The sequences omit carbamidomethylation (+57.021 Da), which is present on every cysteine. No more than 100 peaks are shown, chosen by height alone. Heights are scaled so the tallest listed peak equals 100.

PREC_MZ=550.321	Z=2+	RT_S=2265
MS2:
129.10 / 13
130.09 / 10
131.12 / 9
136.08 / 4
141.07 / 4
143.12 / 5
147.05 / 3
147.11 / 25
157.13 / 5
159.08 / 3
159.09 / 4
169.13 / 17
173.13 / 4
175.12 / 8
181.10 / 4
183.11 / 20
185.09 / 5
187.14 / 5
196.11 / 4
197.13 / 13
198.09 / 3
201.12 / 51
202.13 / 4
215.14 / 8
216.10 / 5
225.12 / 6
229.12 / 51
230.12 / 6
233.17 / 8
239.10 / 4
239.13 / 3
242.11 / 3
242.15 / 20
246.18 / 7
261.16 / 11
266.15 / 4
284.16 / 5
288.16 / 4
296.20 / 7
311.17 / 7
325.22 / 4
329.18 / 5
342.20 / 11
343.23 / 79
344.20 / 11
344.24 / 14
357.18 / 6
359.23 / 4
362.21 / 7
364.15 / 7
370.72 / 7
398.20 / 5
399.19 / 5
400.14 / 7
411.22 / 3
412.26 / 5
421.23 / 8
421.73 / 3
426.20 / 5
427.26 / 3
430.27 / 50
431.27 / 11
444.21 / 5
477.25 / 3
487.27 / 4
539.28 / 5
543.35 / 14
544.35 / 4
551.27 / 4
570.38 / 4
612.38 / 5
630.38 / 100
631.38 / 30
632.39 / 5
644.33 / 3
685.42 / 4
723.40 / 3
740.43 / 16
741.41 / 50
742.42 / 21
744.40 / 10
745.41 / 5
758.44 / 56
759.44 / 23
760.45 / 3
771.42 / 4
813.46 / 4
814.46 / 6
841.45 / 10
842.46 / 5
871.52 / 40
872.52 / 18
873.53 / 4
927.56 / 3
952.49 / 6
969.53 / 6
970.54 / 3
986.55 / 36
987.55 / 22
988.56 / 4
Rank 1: LN[+0.9840]IQSLSPVK
Confidence: near certain
Explained intensity: 76%
Backbone bonds with an ion: 9 of 9
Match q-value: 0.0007
Source protein: Periaxin (PRX, Q9BXM0)
Location: 127-136
Species: Homo sapiens
Observed mass: 1098.627 Da
Order not fixed by the main ion series: none
Fragment annotation:
630.38 y6
343.23 y3
758.44 y7
201.12 a2
229.12 b2
741.41 y7-NH3
430.27 y4
871.52 y8
986.55 y9
631.38 y6 isotope
147.11 y1
759.44 y7 isotope
987.55 y9 isotope
742.42 y7-NH3 isotope
242.15 int. IQ
872.52 y8 isotope
169.13 int. PV-CO
740.43 y7-H2O
344.24 y3 isotope
543.35 y5
197.13 int. PV
129.10 y1-H2O
431.27 y4 isotope
342.20 b3
130.09 y1-NH3
246.18 y2
370.72 y7-H2O 2+
311.17 int. IQS-H2O
357.18 int. N[+0.9840]IQ
969.53 y9-NH3
230.12 b2 isotope
284.16 int. SPV
612.38 y6-H2O
329.18 int. IQS
632.39 y6 2nd isotope
185.09 int. SP
216.10 int. QS
444.21 int. N[+0.9840]IQS
539.28 b5-H2O
325.22 y3-H2O
544.35 y5 isotope
288.16 int. SLS
873.53 y8 2nd isotope
988.56 y9 2nd isotope
202.13 a2 isotope
266.15 int. SPV-H2O
760.45 y7 2nd isotope
427.26 y8-H2O 2+
198.09 int. QS-H2O
970.54 y9-NH3 isotope

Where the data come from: Species: Homo sapiens. The proteins were cleaved with trypsin. Peptides were fragmented with HCD and the spectra were recorded on Q Exactive.